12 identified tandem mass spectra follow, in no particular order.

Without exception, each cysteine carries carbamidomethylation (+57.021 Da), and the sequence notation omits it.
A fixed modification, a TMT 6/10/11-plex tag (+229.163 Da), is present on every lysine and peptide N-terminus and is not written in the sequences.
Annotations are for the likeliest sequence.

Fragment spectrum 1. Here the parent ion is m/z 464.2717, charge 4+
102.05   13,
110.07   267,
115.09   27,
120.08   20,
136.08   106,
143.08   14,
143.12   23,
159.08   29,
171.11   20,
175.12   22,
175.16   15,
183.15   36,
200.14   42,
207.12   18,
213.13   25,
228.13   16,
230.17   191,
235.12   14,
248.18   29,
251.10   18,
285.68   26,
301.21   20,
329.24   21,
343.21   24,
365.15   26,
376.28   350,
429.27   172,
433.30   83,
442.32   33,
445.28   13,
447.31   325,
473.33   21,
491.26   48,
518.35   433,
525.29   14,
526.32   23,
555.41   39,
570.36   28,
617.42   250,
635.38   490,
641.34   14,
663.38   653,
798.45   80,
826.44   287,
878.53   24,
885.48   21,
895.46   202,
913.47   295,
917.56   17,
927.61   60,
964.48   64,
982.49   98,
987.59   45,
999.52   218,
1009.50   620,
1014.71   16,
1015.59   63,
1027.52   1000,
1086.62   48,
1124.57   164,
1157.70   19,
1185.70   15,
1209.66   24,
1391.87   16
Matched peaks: 110.07 = imm(H), 115.09 = internal AA-CO, 136.08 = imm(Y), 143.08 = internal AA, 143.12 = internal VA-CO, 171.11 = internal VA, 207.12 = internal PH-CO, 230.17 = intact tag, 235.12 = internal PH, 251.10 = internal YS, 301.21 = b1, 365.15 = internal YSN, 376.28 = y1, 429.27 = b2, 447.31 = y2, 518.35 = y3, 526.32 = b3, 617.42 = y4, 635.38 = a4, 663.38 = b4, 798.45 = a5, 826.44 = b5, 885.48 = a6, 895.46 = b6-H2O, 913.47 = b6, 999.52 = a7, 1009.50 = b7-H2O, 1027.52 = b7, 1124.57 = b8
Sequences that fit:
1. AQPHYSNPLVAAK, near certain, 99%
Modified residues: only the fixed ones
Theoretical neutral mass: 1853.0565 Da
Precursor error: +0.6 ppm
Bonds covered: 12 of 12
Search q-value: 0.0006
Stretches of unproven order: none

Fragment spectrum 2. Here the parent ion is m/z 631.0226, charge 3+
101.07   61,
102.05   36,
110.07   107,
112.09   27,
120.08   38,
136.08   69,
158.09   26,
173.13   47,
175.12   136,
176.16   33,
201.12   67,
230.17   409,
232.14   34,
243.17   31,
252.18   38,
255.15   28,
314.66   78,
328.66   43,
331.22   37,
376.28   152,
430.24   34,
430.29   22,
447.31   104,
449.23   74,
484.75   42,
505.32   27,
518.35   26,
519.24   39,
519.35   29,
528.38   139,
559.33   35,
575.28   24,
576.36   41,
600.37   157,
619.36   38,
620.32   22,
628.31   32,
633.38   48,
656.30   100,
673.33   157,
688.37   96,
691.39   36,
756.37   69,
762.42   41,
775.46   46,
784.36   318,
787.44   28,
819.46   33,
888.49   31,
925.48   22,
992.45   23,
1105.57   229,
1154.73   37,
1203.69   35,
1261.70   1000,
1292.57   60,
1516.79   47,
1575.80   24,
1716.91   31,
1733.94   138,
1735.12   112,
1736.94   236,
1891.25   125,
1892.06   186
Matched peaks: 102.05 = imm(E), 112.09 = imm(R-NH3), 230.17 = intact tag, 331.22 = b1, 376.28 = y1, 430.29 = b2, 505.32 = y2, 559.33 = b3, 619.36 = y3, 688.37 = b4, 775.46 = y4, 787.44 = b5, 888.49 = b6, 1203.69 = y8
Sequences that fit:
1. TVEEVTVERNEK, very likely, 90%
Modified residues: only the fixed ones
Theoretical neutral mass: 1890.0464 Da
Precursor error: -0.2 ppm
Bonds covered: 10 of 11
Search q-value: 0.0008
Stretches of unproven order: V7-E8

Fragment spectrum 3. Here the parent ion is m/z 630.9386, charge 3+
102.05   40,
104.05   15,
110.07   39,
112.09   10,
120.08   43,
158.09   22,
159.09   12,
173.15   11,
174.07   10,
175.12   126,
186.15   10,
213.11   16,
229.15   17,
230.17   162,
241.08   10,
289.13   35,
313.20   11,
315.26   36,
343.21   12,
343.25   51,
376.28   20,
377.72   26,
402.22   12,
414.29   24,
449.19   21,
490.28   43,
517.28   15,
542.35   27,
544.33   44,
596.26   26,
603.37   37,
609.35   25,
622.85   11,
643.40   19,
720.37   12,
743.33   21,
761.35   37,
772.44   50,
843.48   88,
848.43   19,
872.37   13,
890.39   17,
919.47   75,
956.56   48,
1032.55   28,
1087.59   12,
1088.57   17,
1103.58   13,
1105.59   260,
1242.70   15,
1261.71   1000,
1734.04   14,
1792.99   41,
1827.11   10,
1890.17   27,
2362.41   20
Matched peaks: 102.05 = imm(E), 112.09 = imm(R-NH3), 120.08 = imm(F), 158.09 = y1-NH3, 175.12 = y1, 230.17 = intact tag, 449.19 = y3, 517.28 = b3, 596.26 = y4, 743.33 = y5, 761.35 = b5, 872.37 = y6, 890.39 = b6
Sequences that fit:
1. TGEEDEEEFFCNR, very likely, 90%
Modified residues: only the fixed ones
Theoretical neutral mass: 1889.7941 Da
Precursor error: -0.0 ppm
Bonds covered: 8 of 12
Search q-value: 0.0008
Stretches of unproven order: T1-E3, E4-D5, C11-N12

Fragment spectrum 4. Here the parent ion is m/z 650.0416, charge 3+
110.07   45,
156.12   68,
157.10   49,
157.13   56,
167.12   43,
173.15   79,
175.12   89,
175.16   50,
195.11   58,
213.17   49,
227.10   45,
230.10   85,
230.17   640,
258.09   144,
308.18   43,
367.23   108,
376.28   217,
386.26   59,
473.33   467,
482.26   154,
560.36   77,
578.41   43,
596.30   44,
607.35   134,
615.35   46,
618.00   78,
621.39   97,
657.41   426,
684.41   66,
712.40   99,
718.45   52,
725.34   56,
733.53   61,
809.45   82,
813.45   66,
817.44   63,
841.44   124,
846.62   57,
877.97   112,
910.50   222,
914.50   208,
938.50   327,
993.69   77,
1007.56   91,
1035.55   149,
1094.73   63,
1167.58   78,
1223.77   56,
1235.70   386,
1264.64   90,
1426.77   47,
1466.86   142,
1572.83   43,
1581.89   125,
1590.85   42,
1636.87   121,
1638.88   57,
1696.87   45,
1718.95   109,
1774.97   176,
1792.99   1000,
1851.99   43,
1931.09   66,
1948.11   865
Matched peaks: 110.07 = imm(H), 230.17 = intact tag, 367.23 = b1, 376.28 = y1, 473.33 = y2, 684.41 = y9²⁺, 1572.83 = b11, 1581.89 = y11, 1948.11 = precursor
Sequences that fit:
1. HVDLTLYTM[Oxidation]RPK, very likely, 85%
Modified residues: oxidation on M9
Theoretical neutral mass: 1947.1017 Da
Precursor error: +0.6 ppm
Bonds covered: 4 of 11
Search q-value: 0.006
Stretches of unproven order: V2-D3, L4-R10

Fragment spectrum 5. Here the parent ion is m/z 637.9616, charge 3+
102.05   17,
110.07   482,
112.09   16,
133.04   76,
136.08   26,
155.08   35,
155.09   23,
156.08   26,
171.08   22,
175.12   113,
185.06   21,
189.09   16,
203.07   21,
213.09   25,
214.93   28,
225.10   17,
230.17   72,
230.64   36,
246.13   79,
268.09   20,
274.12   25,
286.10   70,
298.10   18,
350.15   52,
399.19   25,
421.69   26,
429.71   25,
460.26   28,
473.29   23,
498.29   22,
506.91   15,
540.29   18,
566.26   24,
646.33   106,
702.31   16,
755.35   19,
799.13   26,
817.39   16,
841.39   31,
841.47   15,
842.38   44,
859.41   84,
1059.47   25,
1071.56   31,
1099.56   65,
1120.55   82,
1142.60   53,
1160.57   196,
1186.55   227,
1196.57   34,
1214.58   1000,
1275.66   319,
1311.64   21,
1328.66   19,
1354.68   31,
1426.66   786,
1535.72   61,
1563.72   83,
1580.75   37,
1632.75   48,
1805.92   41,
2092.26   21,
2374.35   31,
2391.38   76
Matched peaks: 102.05 = imm(E), 110.07 = imm(H), 112.09 = imm(R-NH3), 133.04 = imm(C(cam)), 213.09 = internal DP, 230.17 = intact tag, 246.13 = internal CL-CO, 274.12 = internal CL, 298.10 = internal HC, 350.15 = internal PDH, 498.29 = b2-NH3, 1071.56 = a7, 1099.56 = b7, 1196.57 = b8-H2O, 1214.58 = b8, 1311.64 = b9, 1426.66 = b10, 1535.72 = a11, 1563.72 = b11
Sequences that fit:
1. ERPQETEDPDHCLG, very likely, 85%
Modified residues: only the fixed ones
Theoretical neutral mass: 1910.8631 Da
Precursor error: -0.1 ppm
Bonds covered: 5 of 13
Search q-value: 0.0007
Stretches of unproven order: E1-E7, C12-G14

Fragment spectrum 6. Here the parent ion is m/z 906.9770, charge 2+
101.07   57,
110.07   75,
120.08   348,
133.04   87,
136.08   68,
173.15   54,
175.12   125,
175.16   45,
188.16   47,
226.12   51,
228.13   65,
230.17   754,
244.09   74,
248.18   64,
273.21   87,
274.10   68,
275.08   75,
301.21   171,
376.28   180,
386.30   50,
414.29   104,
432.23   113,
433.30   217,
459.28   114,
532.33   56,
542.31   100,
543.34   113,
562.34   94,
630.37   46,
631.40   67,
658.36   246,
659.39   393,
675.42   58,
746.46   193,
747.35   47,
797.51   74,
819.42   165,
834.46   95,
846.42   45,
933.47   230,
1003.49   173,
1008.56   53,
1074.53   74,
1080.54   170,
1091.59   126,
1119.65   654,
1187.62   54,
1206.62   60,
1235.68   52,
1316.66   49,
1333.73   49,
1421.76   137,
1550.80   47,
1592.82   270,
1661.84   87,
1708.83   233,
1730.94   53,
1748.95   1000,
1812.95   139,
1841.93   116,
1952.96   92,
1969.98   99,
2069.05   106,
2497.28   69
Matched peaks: 120.08 = imm(F), 230.17 = intact tag, 273.21 = a1, 301.21 = b1, 376.28 = y1, 386.30 = a2, 414.29 = b2, 433.30 = y2, 543.34 = b3, 562.34 = y3, 630.37 = a4, 658.36 = b4, 675.42 = y4, 746.46 = y5, 1003.49 = b7-CH4SO, 1008.56 = y7, 1074.53 = b8-CH4SO, 1091.59 = y8-CH4SO, 1187.62 = b9-CH4SO, 1206.62 = y9-CH4SO, 1316.66 = b10-CH4SO, 1812.95 = precursor
Sequences that fit:
1. ALEDM[Oxidation]FDALEGK, near certain, 99%
Modified residues: oxidation on M5
Theoretical neutral mass: 1811.9381 Da
Precursor error: +0.7 ppm
Bonds covered: 10 of 11
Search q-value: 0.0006
Stretches of unproven order: F6-D7

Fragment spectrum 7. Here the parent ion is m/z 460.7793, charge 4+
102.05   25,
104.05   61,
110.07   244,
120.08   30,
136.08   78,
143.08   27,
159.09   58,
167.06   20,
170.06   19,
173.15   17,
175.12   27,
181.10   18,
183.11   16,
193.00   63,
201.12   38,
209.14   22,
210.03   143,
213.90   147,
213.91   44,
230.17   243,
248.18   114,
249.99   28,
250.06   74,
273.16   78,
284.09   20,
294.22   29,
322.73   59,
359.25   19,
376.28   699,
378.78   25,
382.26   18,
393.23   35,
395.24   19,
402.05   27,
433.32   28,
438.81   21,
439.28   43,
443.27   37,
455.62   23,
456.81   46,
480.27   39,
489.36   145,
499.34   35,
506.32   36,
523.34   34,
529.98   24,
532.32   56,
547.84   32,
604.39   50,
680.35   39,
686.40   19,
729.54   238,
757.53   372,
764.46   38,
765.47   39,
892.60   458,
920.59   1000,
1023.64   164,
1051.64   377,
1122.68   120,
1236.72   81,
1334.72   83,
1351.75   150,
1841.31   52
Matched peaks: 104.05 = imm(M), 136.08 = imm(Y), 230.17 = intact tag, 294.22 = b1²⁺, 322.73 = b2²⁺, 359.25 = y1-NH3, 376.28 = y1, 395.24 = y5²⁺, 489.36 = y2, 604.39 = y3, 729.54 = a3, 757.53 = b3, 892.60 = a4, 920.59 = b4, 1023.64 = a5, 1051.64 = b5, 1122.68 = b6, 1236.72 = b7, 1334.72 = b8-NH3, 1351.75 = b8
Sequences that fit:
1. KGLYMANDLK, near certain, 99%
Modified residues: only the fixed ones
Theoretical neutral mass: 1839.0897 Da
Precursor error: -0.9 ppm
Bonds covered: 9 of 9
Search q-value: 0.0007
Stretches of unproven order: none

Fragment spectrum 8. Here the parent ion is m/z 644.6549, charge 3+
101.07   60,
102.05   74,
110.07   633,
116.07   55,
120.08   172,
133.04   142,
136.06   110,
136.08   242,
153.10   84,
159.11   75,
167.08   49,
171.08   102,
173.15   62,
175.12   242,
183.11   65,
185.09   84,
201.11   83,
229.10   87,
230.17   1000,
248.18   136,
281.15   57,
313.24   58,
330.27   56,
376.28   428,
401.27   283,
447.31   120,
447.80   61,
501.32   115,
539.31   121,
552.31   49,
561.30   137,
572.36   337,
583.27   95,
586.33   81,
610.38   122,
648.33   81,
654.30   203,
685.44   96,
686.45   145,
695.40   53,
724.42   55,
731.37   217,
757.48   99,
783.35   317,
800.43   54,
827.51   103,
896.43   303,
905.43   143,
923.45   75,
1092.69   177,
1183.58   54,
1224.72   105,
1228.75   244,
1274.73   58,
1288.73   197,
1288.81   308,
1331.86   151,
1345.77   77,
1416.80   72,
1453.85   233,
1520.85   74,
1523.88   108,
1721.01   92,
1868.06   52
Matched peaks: 101.07 = imm(Q), 120.08 = imm(F), 175.12 = y1, 230.17 = intact tag, 281.15 = y4-H2O²⁺, 561.30 = b3, 648.33 = b4, 731.37 = b5-H2O, 896.43 = b6, 1183.58 = y9
Sequences that fit:
1. M[Oxidation]SPSTFQITDM[Oxidation]TRR, very likely, 90%
Modified residues: oxidation on M1 and oxidation on M11
Theoretical neutral mass: 1930.9444 Da
Precursor error: -0.8 ppm
Bonds covered: 5 of 13
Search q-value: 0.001
Stretches of unproven order: M1-P3, Q7-R13

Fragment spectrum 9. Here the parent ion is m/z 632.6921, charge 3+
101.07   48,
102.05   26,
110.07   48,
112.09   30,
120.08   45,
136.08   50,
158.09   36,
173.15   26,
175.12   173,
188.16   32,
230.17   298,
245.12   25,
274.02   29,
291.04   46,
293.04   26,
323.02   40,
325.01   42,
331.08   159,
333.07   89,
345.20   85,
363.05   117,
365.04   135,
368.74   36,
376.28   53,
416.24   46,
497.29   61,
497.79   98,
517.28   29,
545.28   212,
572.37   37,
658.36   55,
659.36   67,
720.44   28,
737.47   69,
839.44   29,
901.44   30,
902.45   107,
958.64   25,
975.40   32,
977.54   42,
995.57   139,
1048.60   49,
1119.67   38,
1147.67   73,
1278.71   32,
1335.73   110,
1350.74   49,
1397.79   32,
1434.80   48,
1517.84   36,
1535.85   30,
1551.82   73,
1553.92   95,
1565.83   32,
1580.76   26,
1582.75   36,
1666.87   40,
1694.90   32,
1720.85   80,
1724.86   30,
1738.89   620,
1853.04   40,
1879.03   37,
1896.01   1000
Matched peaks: 102.05 = imm(E), 112.09 = imm(R-NH3), 158.09 = y1-NH3, 175.12 = y1, 230.17 = intact tag, 245.12 = y2-NH3, 659.36 = b9-H2O²⁺, 1048.60 = b6, 1119.67 = a7, 1147.67 = b7, 1278.71 = b8, 1335.73 = b9, 1434.80 = b10, 1517.84 = b11-H2O, 1535.85 = b11
Sequences that fit:
1. TSKEGSVMGVTVSR, very likely, 90%
Modified residues: only the fixed ones
Theoretical neutral mass: 1895.0552 Da
Precursor error: -0.4 ppm
Bonds covered: 7 of 13
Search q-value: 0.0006
Stretches of unproven order: T1-S6, V12-S13

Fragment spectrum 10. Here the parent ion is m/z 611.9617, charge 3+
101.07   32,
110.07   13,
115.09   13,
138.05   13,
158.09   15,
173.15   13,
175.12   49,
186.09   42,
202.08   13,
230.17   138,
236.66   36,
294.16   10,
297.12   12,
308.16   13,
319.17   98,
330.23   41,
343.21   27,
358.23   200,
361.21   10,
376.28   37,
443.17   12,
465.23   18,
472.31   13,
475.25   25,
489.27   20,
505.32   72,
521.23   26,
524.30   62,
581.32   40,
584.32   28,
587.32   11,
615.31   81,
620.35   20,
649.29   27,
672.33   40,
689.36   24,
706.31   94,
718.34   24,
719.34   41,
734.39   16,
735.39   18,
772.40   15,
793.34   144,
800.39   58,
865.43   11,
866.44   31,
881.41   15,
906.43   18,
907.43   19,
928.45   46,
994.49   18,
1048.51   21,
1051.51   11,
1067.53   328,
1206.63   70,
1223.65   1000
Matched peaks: 101.07 = imm(Q), 158.09 = y1-NH3, 175.12 = y1, 186.09 = internal GGA, 202.08 = internal SGG, 230.17 = intact tag, 319.17 = y3, 330.23 = a1, 358.23 = b1, 443.17 = internal PCGQ, 521.23 = y5, 587.32 = a3, 615.31 = b3, 649.29 = y7, 672.33 = b4, 706.31 = y8, 772.40 = a5, 793.34 = y9, 800.39 = b5, 906.43 = y10, 907.43 = y10 M+1, 928.45 = b6
Sequences that fit:
1. QPCGQQLSGGASDSGR, near certain, 99%
Modified residues: only the fixed ones
Theoretical neutral mass: 1832.8638 Da
Precursor error: -0.3 ppm
Bonds covered: 11 of 15
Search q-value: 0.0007
Stretches of unproven order: P2-C3, G10-A11, S12-D13, S14-G15

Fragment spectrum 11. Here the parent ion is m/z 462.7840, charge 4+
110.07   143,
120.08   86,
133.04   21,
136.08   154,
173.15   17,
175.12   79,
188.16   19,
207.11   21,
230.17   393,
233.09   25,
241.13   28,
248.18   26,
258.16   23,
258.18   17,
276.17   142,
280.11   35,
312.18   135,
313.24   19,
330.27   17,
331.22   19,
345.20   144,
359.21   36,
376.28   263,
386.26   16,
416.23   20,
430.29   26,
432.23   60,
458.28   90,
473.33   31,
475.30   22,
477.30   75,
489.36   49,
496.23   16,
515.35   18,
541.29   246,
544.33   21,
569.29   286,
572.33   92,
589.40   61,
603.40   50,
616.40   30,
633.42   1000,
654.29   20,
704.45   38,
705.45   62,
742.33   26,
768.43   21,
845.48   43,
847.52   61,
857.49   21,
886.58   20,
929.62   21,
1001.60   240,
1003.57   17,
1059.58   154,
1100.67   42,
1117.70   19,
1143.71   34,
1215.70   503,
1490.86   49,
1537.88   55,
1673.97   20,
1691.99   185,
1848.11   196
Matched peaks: 230.17 = intact tag, 258.18 = y2-NH3²⁺, 331.22 = a1, 359.21 = b1, 376.28 = y1, 416.23 = b2, 458.28 = precursor-H2O⁴⁺, 515.35 = y2-NH3, 616.40 = y3-NH3, 633.42 = y3, 847.52 = y5, 886.58 = b4, 1001.60 = b5, 1100.67 = b6, 1215.70 = b7, 1848.11 = precursor
Sequences that fit:
1. EGLKDVDTRK, near certain, 99%
Modified residues: only the fixed ones
Theoretical neutral mass: 1847.1085 Da
Precursor error: -0.9 ppm
Bonds covered: 7 of 9
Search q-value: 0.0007
Stretches of unproven order: L3-K4, T8-R9

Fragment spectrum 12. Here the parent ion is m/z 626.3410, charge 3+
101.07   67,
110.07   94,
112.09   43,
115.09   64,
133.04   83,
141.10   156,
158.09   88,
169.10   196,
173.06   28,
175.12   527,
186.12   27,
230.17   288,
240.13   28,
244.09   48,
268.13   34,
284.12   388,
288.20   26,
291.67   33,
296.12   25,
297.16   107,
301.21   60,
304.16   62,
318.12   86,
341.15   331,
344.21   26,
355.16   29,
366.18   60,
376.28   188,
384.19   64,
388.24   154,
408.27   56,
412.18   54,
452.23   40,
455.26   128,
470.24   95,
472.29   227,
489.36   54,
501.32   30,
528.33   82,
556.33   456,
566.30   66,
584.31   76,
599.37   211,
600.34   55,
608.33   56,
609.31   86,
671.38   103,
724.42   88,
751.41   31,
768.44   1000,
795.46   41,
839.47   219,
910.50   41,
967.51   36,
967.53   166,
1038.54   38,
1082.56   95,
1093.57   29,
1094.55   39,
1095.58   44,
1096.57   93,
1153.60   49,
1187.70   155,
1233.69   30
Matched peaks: 101.07 = imm(Q), 112.09 = imm(R-NH3), 141.10 = internal PA-CO, 158.09 = y1-NH3, 169.10 = internal PA, 173.06 = internal DG, 175.12 = y1, 230.17 = intact tag, 240.13 = internal PAA, 244.09 = internal ADG, 284.12 = internal PAD, 288.20 = y2, 291.67 = y5-H2O²⁺, 297.16 = internal PAQ, 301.21 = b1, 341.15 = internal PADG, 355.16 = internal APAD, 384.19 = internal AQPS, 388.24 = b2, 412.18 = internal PADGA, 455.26 = y4-NH3, 472.29 = y4, 528.33 = a4, 556.33 = b4, 600.34 = y5, 671.38 = y6, 724.42 = b6, 751.41 = y7-NH3, 768.44 = y7, 795.46 = b7, 839.47 = y8, 967.51 = b9, 967.53 = y10, 1038.54 = b10, 1082.56 = y11, 1153.60 = y12
Sequences that fit:
1. ASPAAPADGAAPAQPSIR, near certain, 99%
Modified residues: only the fixed ones
Theoretical neutral mass: 1876.0006 Da
Precursor error: +0.3 ppm
Bonds covered: 14 of 17
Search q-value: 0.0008
Stretches of unproven order: P3-A4, A5-P6, P15-S16

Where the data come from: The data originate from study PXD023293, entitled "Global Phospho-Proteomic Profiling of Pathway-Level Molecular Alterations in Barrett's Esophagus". The sample was taken from Homo sapiens. Proteins were proteolysed with trypsin. The spectra were recorded on Q Exactive HF-X. Note that fragments of known charge are reported as if singly charged.